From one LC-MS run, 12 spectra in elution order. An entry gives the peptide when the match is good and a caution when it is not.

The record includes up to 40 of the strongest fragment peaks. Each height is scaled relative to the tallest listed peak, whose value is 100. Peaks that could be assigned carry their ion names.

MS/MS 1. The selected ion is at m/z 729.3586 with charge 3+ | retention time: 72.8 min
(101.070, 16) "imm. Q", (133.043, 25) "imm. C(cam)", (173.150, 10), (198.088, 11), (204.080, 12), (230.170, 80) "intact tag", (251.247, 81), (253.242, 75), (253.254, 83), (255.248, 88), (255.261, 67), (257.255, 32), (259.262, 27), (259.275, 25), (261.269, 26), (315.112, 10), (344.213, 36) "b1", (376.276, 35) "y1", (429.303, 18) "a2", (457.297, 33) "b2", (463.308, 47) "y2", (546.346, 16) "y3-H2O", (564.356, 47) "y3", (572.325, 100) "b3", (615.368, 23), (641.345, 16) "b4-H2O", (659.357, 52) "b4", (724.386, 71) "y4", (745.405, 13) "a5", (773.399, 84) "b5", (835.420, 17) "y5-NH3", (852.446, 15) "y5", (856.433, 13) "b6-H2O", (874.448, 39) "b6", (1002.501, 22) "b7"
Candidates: {"[TMT6plex]-NLN[Deamidated]SNTQC[Carbamidomethyl]ATQC[Carbamidomethyl]TSK[TMT6plex]": "99%"}
Calculated monoisotopic mass: 2185.0509 Da; Cleavages seen: 12 of 14; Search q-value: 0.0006

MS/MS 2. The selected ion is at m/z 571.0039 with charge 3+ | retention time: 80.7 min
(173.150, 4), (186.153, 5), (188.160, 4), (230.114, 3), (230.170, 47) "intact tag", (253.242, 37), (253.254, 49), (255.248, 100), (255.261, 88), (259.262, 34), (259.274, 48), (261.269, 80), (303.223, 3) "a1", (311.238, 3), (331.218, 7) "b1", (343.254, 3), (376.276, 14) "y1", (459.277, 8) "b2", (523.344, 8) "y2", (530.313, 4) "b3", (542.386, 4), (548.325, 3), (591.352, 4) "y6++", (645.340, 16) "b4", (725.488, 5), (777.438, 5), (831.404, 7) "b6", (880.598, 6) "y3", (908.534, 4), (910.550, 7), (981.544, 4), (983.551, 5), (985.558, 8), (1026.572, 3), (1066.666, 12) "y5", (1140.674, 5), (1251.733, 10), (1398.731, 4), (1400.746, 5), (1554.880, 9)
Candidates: {"[TMT6plex]-TQAN[Deamidated]ADK[TMT6plex]FK[TMT6plex]": "90%"}
Calculated monoisotopic mass: 1709.9921 Da; Cleavages seen: 7 of 8; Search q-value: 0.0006

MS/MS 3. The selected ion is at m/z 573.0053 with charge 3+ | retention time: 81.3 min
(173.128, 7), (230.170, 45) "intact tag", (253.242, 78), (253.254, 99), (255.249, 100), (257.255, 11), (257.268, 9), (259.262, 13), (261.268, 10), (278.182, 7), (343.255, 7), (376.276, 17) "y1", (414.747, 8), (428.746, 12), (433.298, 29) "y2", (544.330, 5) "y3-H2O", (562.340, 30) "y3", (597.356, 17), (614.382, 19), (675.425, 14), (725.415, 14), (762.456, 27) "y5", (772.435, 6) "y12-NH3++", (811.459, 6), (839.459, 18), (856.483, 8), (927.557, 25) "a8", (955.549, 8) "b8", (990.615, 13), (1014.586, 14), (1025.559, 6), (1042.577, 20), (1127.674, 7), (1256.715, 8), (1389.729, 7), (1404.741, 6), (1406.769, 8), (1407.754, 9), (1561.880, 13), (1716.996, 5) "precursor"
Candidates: {"REGRIVMLVTEGK[TMT6plex]": "80%"}

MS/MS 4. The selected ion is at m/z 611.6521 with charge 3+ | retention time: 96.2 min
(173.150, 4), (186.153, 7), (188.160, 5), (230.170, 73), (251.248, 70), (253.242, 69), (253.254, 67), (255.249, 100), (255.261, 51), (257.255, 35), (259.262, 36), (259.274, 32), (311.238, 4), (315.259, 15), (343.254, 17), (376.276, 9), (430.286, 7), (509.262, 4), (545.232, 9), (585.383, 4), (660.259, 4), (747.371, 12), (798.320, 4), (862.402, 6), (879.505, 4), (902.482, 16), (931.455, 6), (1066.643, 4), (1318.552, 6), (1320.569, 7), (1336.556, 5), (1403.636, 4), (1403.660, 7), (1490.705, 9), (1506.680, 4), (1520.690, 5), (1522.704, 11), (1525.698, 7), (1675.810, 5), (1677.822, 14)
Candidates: unidentified

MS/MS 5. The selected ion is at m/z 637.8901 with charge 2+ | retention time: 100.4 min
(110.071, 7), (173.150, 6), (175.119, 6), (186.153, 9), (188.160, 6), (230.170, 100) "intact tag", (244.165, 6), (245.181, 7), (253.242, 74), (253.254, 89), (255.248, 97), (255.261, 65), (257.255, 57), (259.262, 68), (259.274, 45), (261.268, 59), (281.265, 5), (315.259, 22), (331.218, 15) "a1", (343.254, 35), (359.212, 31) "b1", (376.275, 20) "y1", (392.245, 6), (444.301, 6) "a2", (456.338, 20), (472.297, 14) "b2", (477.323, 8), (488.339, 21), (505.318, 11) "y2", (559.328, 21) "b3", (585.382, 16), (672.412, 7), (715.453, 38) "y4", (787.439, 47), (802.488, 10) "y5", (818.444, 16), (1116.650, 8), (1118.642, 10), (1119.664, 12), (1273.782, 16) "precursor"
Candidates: {"[TMT6plex]-ELSPLEK[TMT6plex] at M+1": "65%"}

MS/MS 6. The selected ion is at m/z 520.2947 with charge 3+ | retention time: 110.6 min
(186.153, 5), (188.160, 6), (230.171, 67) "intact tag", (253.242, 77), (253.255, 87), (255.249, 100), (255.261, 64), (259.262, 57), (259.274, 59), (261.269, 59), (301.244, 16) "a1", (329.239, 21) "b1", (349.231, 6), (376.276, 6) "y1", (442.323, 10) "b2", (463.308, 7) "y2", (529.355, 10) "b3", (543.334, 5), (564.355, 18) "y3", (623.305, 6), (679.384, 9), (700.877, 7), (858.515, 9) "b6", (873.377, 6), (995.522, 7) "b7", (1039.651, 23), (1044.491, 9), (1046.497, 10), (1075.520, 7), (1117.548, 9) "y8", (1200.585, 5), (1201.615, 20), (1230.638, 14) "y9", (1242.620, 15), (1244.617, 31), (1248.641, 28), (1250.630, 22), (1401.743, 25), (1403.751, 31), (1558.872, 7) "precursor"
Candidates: {"[TMT6plex]-VISLTDDTSK[TMT6plex] + a sodium ion in place of a proton (+21.982 Da) (site open)": "40%"}

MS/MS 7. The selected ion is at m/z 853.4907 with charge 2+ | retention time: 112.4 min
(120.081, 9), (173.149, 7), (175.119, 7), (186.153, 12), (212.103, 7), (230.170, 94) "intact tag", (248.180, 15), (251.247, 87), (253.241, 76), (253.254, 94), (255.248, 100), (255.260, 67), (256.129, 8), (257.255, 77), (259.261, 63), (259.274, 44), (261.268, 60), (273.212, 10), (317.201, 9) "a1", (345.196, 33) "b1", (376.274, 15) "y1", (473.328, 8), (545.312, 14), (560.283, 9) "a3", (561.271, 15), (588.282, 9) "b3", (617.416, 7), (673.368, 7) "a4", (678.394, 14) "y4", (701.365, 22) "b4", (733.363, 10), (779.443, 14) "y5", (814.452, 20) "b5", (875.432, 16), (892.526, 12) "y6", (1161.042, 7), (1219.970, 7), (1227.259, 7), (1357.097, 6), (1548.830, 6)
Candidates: {"[TMT6plex]-N[Deamidated]NELLITTSNK[TMT6plex]": "90%"}
Calculated monoisotopic mass: 1704.9664 Da; Cleavages seen: 7 of 10; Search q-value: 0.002

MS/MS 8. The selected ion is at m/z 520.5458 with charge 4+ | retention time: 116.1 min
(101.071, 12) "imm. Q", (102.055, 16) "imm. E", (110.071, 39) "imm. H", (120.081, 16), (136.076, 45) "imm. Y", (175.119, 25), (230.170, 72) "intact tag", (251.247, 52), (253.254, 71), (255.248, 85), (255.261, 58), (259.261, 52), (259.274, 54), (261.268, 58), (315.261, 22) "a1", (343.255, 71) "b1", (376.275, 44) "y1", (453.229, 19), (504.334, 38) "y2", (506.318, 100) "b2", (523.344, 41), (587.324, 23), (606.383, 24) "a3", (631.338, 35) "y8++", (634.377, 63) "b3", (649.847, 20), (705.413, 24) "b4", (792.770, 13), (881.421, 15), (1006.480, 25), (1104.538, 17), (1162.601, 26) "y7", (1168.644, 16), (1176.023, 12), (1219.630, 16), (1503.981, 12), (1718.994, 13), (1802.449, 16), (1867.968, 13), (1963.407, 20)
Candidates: {"[TMT6plex]-LYQAIVEQHEIQK[TMT6plex] with a sodium ion in place of a proton (+21.982 Da); the site is not settled": "90%"}

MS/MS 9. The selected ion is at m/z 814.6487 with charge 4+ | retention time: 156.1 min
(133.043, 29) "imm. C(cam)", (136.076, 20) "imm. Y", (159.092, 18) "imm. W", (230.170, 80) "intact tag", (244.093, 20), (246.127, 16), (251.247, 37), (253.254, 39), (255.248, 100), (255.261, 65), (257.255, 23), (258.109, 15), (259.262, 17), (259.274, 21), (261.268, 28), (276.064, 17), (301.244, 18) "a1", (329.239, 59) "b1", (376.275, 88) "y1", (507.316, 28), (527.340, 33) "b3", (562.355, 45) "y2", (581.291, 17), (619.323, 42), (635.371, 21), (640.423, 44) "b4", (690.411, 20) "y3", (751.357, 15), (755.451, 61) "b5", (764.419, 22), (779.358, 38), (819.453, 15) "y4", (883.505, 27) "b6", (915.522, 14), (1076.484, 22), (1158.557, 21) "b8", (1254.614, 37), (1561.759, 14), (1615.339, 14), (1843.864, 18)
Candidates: {"[TMT6plex]-VPTIDQC[Carbamidomethyl]DVN[Deamidated]EVAC[Carbamidomethyl]IYEAQEQWK[TMT6plex] at M+1": "85%"}
Calculated monoisotopic mass: 3253.5677 Da; Cleavages seen: 10 of 22

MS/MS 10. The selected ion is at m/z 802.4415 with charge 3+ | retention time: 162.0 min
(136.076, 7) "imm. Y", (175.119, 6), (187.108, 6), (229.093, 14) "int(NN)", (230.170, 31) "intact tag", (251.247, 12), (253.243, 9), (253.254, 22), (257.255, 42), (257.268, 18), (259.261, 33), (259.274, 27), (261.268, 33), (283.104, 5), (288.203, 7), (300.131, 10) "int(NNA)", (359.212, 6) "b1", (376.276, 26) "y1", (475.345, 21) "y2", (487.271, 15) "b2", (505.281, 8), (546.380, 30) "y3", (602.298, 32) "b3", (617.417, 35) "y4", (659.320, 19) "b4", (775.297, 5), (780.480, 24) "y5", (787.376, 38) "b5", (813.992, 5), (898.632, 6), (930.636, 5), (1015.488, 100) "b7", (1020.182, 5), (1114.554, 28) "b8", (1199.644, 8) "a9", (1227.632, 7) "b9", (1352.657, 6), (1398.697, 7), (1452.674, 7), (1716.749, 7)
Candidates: {"[TMT6plex]-EQN[Deamidated]GQLDVLVNNAYAAVK[TMT6plex]": "99%"}
Calculated monoisotopic mass: 2404.3004 Da; Cleavages seen: 13 of 17; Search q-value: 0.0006

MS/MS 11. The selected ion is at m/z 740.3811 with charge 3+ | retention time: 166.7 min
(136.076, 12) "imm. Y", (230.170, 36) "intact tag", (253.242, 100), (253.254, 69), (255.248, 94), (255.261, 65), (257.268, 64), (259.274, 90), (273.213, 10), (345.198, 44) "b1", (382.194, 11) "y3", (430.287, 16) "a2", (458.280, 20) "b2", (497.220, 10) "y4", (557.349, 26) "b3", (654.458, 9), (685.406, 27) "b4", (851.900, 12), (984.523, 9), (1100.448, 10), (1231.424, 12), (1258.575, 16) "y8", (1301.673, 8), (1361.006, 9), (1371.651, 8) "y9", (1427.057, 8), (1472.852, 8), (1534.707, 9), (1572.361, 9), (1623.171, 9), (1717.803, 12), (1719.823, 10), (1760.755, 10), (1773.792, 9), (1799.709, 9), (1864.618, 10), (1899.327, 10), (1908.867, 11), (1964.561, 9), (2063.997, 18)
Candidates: {"[TMT6plex]-DIVQYIC[Carbamidomethyl]DK[TMT6plex]EDVIE and a sodium ion in place of a proton (+21.982 Da), position not fixed by the fragments": "90%"}

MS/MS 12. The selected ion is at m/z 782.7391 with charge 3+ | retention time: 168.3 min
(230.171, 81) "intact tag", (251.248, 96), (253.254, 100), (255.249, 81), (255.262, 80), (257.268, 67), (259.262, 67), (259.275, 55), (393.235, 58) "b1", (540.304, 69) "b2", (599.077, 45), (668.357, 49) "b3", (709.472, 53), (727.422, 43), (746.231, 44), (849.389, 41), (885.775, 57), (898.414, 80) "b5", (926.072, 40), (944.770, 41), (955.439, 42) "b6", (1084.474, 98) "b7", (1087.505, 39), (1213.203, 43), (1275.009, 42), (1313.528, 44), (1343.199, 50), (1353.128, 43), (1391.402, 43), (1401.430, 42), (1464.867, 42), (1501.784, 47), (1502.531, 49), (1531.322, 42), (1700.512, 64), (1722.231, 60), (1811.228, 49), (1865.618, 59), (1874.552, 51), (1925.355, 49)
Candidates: {"[TMT6plex]-YFQDN[Deamidated]GELADNLVNFK[TMT6plex]": "50%"}

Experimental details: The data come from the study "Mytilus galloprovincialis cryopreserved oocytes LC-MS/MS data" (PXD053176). Sample: Mytilus galloprovincialis. Protein extraction, acetone precipitation, TCEP reduction, iodoacetamide alkylation, trypsin digestion, TMT10plex labelling, multiplexing and pre-fractionation into 8 fractions; LC-ESI-MS/MS on an LTQ Orbitrap Elite. The sample was digested using trypsin. The instrument was LTQ Orbitrap Elite.